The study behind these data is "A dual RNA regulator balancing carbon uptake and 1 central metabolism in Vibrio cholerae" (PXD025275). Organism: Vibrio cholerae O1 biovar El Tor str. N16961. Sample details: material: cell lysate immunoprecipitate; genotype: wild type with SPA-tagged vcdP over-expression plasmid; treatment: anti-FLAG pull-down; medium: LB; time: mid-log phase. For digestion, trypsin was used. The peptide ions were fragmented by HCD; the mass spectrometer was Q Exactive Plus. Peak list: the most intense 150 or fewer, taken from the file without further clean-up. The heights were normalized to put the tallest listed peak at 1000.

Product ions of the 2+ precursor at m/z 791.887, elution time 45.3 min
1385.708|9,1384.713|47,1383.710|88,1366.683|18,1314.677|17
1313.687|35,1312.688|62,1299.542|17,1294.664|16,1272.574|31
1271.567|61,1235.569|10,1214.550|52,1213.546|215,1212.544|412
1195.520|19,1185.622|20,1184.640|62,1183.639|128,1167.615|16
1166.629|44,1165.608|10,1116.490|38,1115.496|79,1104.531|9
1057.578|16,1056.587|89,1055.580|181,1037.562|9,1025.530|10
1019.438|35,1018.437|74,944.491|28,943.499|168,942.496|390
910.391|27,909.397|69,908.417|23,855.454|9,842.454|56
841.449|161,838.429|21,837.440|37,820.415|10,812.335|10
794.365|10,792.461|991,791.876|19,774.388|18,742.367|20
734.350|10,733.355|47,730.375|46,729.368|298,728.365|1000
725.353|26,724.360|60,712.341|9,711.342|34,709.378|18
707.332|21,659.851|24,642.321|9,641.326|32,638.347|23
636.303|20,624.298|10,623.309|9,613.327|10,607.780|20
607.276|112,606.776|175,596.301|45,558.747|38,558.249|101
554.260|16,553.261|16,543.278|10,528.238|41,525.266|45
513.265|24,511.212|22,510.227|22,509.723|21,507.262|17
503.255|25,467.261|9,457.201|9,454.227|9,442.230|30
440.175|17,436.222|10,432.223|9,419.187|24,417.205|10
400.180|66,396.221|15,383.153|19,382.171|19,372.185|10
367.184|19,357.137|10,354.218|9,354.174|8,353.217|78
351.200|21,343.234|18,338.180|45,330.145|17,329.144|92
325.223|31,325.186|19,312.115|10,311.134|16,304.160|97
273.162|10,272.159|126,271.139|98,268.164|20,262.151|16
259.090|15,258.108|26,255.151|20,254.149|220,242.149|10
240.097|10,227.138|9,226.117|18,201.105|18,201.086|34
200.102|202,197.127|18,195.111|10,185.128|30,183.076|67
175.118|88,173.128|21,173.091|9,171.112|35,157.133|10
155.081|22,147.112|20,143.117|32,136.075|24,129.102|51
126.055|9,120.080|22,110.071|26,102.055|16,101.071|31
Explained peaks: 175.118 (y(1)+ +R) | 304.160 (y(2)+ +E) | 419.187 (y(3)+ +D) | 1018.437 (y(9)+) | 509.723 (y(9)++) | 1115.496 (y(10)+ +P) | 558.249 (y(10)++) | 1212.544 (y(11)+ +P) | 606.776 (y(11)++) | 171.112 (b(2)+ +GL) | 272.159 (b(3)+ +T) | 1195.520 (y(11)-NH3+) | 254.149 (b(3)-H2O+) | 353.217 (b(4)-H2O+) | 143.117 (a(2)+) | 102.055 (E immonium) | 255.151 (b(3)-H2O+ isotope) | 273.162 (b(3)+ isotope) | 354.218 (b(4)-H2O+ isotope) | 510.227 (y(9)++ isotope) | 558.747 (y(10)++ isotope) | 607.276 (y(11)++ isotope) | 607.780 (y(11)++ 2nd isotope) | 1019.438 (y(9)+ isotope) | 1116.490 (y(10)+ isotope) | 1213.546 (y(11)+ isotope) | 1214.550 (y(11)+ 2nd isotope)
Rank 1: GLTVPPPSNVSDDER, almost certain
Modifications: none | Theoretical neutral mass: 1581.7635 Da | Explained intensity: 25% | Bonds covered: 8 of 14 | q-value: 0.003 | Taxon: Vibrio cholerae | Precursor neutral mass: 1581.759 Da